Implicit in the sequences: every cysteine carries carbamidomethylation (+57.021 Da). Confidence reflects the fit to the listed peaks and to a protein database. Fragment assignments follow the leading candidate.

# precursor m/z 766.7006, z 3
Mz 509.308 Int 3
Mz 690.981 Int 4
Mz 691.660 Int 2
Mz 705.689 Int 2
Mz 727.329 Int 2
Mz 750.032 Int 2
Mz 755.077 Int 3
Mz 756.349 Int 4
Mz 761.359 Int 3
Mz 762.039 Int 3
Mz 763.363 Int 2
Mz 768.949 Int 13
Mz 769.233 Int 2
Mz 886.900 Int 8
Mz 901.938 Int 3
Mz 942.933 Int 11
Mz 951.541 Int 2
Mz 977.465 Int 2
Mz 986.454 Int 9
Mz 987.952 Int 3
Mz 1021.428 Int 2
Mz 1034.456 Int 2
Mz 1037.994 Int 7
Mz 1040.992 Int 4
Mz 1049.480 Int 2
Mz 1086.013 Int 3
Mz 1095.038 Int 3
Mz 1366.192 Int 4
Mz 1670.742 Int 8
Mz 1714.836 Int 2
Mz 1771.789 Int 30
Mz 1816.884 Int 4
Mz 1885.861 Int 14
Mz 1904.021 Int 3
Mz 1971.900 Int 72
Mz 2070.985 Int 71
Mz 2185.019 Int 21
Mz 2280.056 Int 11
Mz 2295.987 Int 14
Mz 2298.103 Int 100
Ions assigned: 509.308 is b5-H2O | 942.933 is y16++ | 977.465 is y17-H2O++ | 986.454 is y17++ | 1670.742 is y14 | 1771.789 is y15 | 1885.861 is b17-H2O | 1971.900 is y17 | 2070.985 is y18 | 2185.019 is y19 | 2298.103 is precursor
Candidates, best first:
1) INVSITCYHVCPETSAATFK: high, 90%
Formula: C100H156N26O32S2
Theoretical neutral mass: 2297.0820 Da
Mass error: -0.9 ppm
Cleavages seen: 6 of 19
Neutral mass: 2297.080 Da
Stretches of unproven order: C7-K20

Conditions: Sample origin: Phytophthora nicotianae. Experimental condition: material: zoospore flagella membrane fraction; time: zoospore stage; medium: V8 liquid medium, then 2% water agar for 7 days, zoospores released in water; extract: membrane-enriched (Mem-PER), SDS-PAGE gel band in-gel tryptic digest. The sample was digested using trypsin. Data acquired on timsTOF Pro.